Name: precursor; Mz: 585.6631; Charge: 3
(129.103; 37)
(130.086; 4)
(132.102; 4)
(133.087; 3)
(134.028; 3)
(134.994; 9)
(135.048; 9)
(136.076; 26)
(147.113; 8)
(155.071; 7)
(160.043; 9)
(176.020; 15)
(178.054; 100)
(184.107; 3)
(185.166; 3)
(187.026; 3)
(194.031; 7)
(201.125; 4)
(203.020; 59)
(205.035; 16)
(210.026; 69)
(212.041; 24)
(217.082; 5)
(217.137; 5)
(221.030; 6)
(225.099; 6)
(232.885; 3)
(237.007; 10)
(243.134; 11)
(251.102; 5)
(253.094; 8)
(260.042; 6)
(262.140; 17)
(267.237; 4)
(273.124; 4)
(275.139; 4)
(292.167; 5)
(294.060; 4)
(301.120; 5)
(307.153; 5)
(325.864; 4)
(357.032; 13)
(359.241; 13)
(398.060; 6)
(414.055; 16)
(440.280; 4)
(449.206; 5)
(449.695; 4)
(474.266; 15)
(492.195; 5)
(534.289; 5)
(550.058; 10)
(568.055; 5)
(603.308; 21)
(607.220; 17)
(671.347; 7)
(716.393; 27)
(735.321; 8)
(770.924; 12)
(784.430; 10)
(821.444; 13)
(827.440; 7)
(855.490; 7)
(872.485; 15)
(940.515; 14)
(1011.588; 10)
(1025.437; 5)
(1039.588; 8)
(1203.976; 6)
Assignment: ITNARDLVGVLEDAIR
Match confidence: near certain, 99%
Mods: none
Chemical formula: C75H131N23O25
Calculated monoisotopic mass: 1753.9686 Da
Mass error: -0.7 ppm
From protein: Chaperonin 60 subunit beta 1, chloroplastic (CPN60B1, P21240)
Organism: Arabidopsis thaliana
Precursor neutral mass: 1753.967 Da
Order not fixed by the main ion series: N3-D6, A14-R16
Peaks accounted for: 359.24 y3, 474.27 y4, 603.31 y5, 671.35 b6, 716.39 y6, 770.92 y14++, 784.43 b7, 821.44 y15++, 872.49 y8, 940.52 b9, 1011.59 a10, 1039.59 b10

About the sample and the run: The biological material was derived from Arabidopsis thaliana. Conditions of this sample: strain: Col-0; material: seedlings; time: 2 weeks old. Digest: trypsin. MS2 spectra: HCD, acquired on Q Exactive.